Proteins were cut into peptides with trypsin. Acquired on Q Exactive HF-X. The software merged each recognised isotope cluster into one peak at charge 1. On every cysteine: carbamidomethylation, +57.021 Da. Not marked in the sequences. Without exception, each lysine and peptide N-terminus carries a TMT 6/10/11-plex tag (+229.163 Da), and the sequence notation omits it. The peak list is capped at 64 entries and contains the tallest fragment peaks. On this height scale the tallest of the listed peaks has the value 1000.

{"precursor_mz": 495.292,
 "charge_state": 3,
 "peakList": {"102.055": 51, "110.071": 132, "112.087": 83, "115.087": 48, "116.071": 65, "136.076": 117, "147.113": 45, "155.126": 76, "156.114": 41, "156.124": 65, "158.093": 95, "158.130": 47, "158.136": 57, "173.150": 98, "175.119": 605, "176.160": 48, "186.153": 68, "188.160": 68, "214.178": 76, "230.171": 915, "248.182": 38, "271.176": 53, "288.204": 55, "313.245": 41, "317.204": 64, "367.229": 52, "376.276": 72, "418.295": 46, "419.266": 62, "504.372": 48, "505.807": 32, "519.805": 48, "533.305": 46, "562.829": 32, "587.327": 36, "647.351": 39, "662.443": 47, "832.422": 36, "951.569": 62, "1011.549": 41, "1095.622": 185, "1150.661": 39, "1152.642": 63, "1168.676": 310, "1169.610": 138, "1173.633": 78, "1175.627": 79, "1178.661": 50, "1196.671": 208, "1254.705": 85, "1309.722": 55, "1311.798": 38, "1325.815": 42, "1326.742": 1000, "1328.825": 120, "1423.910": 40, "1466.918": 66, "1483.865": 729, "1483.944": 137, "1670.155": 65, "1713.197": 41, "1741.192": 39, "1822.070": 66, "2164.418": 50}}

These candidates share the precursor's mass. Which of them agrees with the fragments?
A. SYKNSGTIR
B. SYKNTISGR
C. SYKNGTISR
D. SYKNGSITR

A, namely SYKNSGTIR. The number of matched b and y ions is 10 for A, 6 for B, 6 for C and 7 for D.

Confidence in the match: high, 99%
Assignments: 230.171: tag ion, 1483.865: precursor, 175.119: y1, 1168.676: a7, 1196.671: b7, 1095.622: b6, 136.076: imm(Y), 158.093: y1-NH3, 112.087: imm(R-NH3), 317.204: b1, 419.266: b3²⁺, 951.569: b4, 288.204: y2, 271.176: y2-NH3, 1178.661: b7-H2O, 519.805: b5²⁺, 533.305: y5, 647.351: y6